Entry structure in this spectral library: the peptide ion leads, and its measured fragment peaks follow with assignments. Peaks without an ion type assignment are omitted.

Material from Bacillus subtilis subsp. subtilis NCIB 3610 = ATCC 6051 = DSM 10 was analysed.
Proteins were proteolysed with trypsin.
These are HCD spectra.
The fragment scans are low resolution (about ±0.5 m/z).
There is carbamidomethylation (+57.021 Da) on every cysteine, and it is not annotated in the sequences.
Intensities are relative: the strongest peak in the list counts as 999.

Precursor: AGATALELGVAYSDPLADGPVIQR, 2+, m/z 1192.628
283.1|122 b4-H2O
301.2|92 b4
303.2|151 y2
354.2|174 b5-H2O
355.2|48 b5-H2O 13C
372.2|191 b5
373.1|51 b5 13C
399.1|47 y3-NH3
416.2|113 y3
457.2|81 a6
467.2|122 b6-H2O
485.2|131 b6
586.2|63 a7
596.3|171 b7-H2O
597.2|82 b7-H2O 13C
612.3|97 y5
614.3|208 b7
615.3|72 b7 13C
669.3|999 y6
670.3|427 y6 13C
727.3|106 b8
766.3|117 b9-H2O or y7-H2O
784.3|279 y7 or b9
855.3|102 y8
865.5|65 b10-H2O
883.4|92 b10
1065.5|610 y10
1180.6|102 y11
Confidence: firm

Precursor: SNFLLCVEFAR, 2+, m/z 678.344
202.1|643 b2
246.1|152 y2
331.1|125 b3-H2O
349.1|715 b3
350.2|122 b3 13C
393.1|213 y3
434.1|166 a4
462.2|134 b4
522.2|204 y4
621.2|303 y5
764.2|132 y6-NH3
781.3|912 y6
782.4|222 y6 13C
894.4|999 y7
895.3|343 y7 13C
1007.5|365 y8
1008.4|190 y8 13C
1154.5|201 y9
Confidence: firm

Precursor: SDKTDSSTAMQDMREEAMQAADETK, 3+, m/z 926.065
203.1|127 b2
248.2|999 y2
313.2|215 b3-H2O
331.1|327 b3
377.1|330 y3
414.0|248 b4-H2O
432.1|375 b4
492.1|360 y4
493.1|145 y4 13C
547.1|269 b5
548.1|127 b5 13C
563.2|328 y5
755.3|226 y13++
877.0|190 y15++
942.5|131 y16++ or b17++
1115.7|242 y20++
Confidence: firm

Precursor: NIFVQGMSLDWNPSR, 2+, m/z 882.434
228.1|874 b2
359.1|460 y3
375.2|999 b3
376.2|300 b3 13C
456.1|158 b4-H2O or y4-NH3
473.2|271 y4
641.3|220 b6-H2O or y5-H2O
659.1|555 y5 or b6
774.3|186 y6
790.5|252 b7
974.4|187 y8
1162.4|351 y10
Confidence: firm